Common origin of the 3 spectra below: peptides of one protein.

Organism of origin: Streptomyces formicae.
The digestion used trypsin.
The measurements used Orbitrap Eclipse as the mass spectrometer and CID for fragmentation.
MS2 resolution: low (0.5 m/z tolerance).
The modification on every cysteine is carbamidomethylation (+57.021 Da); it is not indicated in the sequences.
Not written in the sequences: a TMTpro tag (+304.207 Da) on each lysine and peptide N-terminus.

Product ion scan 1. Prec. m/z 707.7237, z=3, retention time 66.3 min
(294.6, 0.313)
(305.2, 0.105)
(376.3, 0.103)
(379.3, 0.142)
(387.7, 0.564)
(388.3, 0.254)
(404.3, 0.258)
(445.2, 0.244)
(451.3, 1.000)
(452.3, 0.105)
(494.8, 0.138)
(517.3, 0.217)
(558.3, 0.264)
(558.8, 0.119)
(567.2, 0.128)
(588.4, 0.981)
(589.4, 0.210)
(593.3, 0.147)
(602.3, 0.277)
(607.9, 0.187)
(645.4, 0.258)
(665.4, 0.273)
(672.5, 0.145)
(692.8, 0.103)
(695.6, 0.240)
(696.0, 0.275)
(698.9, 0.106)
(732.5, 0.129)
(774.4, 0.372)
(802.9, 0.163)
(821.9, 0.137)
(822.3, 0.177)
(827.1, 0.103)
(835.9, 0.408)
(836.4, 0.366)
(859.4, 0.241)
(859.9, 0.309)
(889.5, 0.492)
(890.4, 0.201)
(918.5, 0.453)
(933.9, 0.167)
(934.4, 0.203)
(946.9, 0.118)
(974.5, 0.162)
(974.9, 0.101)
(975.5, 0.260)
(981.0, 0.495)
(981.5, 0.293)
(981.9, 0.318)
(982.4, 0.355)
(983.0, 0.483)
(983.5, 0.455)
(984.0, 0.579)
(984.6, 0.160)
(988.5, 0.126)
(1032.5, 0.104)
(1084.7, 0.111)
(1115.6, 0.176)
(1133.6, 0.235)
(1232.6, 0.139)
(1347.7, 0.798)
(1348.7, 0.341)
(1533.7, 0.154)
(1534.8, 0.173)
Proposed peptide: VLGASGEGGTVDWHK
Reliability: confident
Competing matches: none
Fragment ions:
- 294.6: y2 2+
- 376.3: a1
- 387.7: y3 2+
- 404.3: b1
- 445.2: y4 2+ or y9 3+
- 451.3: y1
- 452.3: y1 M+1
- 494.8: y5 2+
- 517.3: b2
- 558.3: b10-H2O 2+
- 567.2: b10 2+
- 588.4: y2
- 589.4: y2 M+1
- 593.3: y8-H2O 2+
- 602.3: y8 2+
- 607.9: b11-H2O 2+
- 645.4: b4
- 665.4: b12-H2O 2+
- 695.6: y10 2+
- 732.5: b5
- 774.4: y3
- 802.9: y13 2+
- 827.1: b14-H2O 2+
- 835.9: b14 2+
- 859.9: y14 2+
- 889.5: y4
- 890.4: y4 M+1
- 918.5: b7
- 975.5: b8
- 988.5: y5
- 1032.5: b9
- 1115.6: b10-H2O
- 1133.6: b10
- 1232.6: b11
- 1347.7: b12
- 1348.7: b12 M+1
- 1533.7: b13
- 1534.8: b13 M+1

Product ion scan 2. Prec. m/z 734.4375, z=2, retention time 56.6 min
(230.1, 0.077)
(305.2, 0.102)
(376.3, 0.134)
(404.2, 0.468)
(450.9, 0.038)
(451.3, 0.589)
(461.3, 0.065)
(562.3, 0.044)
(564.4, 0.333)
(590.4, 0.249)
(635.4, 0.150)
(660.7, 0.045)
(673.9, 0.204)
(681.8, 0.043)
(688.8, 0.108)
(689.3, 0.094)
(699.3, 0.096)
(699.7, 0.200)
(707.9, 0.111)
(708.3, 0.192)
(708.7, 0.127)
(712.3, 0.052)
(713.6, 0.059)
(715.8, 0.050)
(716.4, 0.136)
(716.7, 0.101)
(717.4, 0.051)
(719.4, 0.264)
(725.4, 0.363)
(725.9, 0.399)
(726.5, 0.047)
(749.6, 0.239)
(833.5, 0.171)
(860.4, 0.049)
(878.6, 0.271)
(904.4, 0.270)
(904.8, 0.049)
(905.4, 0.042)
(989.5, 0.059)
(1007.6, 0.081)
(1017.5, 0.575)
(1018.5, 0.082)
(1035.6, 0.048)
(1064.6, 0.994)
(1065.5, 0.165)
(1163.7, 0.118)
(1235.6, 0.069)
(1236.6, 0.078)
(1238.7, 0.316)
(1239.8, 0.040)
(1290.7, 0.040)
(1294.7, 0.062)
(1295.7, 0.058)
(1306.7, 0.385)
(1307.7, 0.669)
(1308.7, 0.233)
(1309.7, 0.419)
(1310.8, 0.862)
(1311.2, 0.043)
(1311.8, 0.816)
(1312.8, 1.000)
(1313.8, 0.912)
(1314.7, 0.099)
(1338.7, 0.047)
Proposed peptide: VGEENALK
Reliability: confident
Competing matches: none
Fragment ions:
- 376.3: a1
- 404.2: b1
- 451.3: y1
- 461.3: b2
- 562.3: a3
- 564.4: y2
- 590.4: b3
- 635.4: y3
- 719.4: b4
- 725.9: prec-H2O 2+
- 749.6: y4
- 833.5: b5
- 860.4: y5-H2O
- 878.6: y5
- 904.4: b6
- 1007.6: y6
- 1017.5: b7
- 1018.5: b7 M+1
- 1064.6: y7
- 1065.5: y7 M+1

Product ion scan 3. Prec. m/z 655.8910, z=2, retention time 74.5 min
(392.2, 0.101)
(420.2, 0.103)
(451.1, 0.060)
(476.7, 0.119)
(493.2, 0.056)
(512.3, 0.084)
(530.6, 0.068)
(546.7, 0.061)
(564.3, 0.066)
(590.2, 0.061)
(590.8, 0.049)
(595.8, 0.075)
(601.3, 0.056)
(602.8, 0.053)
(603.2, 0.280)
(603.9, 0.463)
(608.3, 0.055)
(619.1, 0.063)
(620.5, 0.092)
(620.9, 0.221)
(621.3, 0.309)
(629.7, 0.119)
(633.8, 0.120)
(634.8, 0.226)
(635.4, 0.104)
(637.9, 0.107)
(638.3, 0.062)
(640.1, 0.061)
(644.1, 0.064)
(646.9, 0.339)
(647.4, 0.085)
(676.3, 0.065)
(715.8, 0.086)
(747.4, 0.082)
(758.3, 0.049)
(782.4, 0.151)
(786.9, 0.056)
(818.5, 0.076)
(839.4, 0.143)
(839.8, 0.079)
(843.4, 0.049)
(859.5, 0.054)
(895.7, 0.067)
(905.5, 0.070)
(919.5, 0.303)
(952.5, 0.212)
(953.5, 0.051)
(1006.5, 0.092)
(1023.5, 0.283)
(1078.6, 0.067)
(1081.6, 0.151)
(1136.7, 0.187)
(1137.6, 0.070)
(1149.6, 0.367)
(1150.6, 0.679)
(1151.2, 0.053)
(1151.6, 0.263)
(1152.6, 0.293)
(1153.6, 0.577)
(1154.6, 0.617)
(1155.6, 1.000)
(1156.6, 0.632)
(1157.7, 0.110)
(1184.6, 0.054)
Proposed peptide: STAAFGLALR
Reliability: confident
Competing matches: none
Fragment ions:
- 392.2: b1
- 493.2: b2
- 512.3: y5-NH3
- 564.3: b3
- 635.4: b4
- 646.9: prec-H2O 2+
- 676.3: y6
- 747.4: y7
- 782.4: b5
- 818.5: y8
- 839.4: b6
- 919.5: y9
- 952.5: b7
- 953.5: b7 M+1
- 1023.5: b8
- 1136.7: b9
- 1137.6: b9 M+1

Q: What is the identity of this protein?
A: Cob(I)alamin adenosyltransferase (KY5_1770, A0A291Q5H5).

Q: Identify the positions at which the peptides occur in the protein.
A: STAAFGLALR (36-45), VGEENALK (66-73), VLGASGEGGTVDWHK (74-88).

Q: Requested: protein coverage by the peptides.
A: 16%, that is 33 of 202 residues.